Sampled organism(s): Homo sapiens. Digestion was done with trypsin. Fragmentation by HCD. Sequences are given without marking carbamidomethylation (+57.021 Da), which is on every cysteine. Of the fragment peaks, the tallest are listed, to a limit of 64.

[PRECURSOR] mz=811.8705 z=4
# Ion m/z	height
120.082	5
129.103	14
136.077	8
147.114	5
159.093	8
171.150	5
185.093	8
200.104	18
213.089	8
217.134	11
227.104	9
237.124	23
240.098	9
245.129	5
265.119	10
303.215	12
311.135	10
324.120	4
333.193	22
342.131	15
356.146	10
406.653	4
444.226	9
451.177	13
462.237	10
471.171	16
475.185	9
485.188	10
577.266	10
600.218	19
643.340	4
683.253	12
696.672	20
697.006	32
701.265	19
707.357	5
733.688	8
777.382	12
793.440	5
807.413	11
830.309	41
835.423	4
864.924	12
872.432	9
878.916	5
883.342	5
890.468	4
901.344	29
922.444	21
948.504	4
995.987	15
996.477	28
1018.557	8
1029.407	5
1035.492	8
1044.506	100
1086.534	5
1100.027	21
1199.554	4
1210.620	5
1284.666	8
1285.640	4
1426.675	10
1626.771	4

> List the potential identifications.
1. DPEEETEAQQPFDDSLEHEKLTVDEWK (prob. 98%)

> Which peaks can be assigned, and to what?
120.082 (immonium F), 129.103 (y1-18), 147.114 (y1), 159.093 (immonium W), 185.093 (a2), 200.104 (internal AQ), 213.089 (b2), 217.134 (internal PF-28), 227.104 (internal PE), 245.129 (internal PF), 324.120 (b3-18), 333.193 (y2), 342.131 (b3), 356.146 (internal PEE), 444.226 (y3-18), 462.237 (y3), 471.171 (b4), 475.185 (internal PFDD), 485.188 (internal PEEE), 577.266 (y4), 600.218 (b5), 683.253 (b6-18), 696.672 (y17^3), 697.006 (y17^3+i), 701.265 (b6), 707.357 (y11^2), 777.382 (y6), 807.413 (y13^2), 830.309 (b7), 864.924 (y14^2), 883.342 (b8-18), 890.468 (y7), 901.344 (b8), 922.444 (y15^2), 995.987 (y16^2), 1018.557 (y8), 1029.407 (b9), 1035.492 (y17-18^2), 1044.506 (y17^2), 1100.027 (y18-17^2), 1284.666 (y10)